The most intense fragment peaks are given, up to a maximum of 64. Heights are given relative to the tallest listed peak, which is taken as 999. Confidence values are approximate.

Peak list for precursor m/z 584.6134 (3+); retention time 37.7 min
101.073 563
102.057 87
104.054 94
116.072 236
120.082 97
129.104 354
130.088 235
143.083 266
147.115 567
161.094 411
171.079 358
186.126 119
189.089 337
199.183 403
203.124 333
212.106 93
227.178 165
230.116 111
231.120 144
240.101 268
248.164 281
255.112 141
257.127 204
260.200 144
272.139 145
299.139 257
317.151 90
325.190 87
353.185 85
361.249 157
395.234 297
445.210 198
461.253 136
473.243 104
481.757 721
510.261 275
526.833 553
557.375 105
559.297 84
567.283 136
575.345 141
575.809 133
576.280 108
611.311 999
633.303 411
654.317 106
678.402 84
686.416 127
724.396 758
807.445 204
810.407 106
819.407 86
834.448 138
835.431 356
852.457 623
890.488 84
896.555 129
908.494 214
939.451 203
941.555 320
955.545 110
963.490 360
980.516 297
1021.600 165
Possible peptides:
  KGEMINMESVGN(deam)GQTR [highly likely]
Modifications: deamidation on N12 | Calculated mass: 1750.7978 Da | Precursor mass error: +11.7 ppm | Protein: Large ribosomal subunit assembly factor BipA (typA, A0A9Q3SWS9) | Protein positions: 427-442 | Precursor neutral mass: 1750.818 Da
Ions assigned: 101.073 [Q immonium]; 102.057 [E immonium]; 104.054 [M immonium]; 186.126 [b2]; 461.253 [y4]; 559.297 [b5]; 576.280 [y5]; 633.303 [y6]; 819.407 [y8]

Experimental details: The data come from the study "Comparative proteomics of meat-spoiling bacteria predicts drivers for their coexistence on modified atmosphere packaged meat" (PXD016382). The sample: material: bacterial cells; medium: meat simulation medium; time: exponential growth phase. Protein cleavage by trypsin. Acquisition details: instrument Q Exactive HF-X, fragmentation HCD.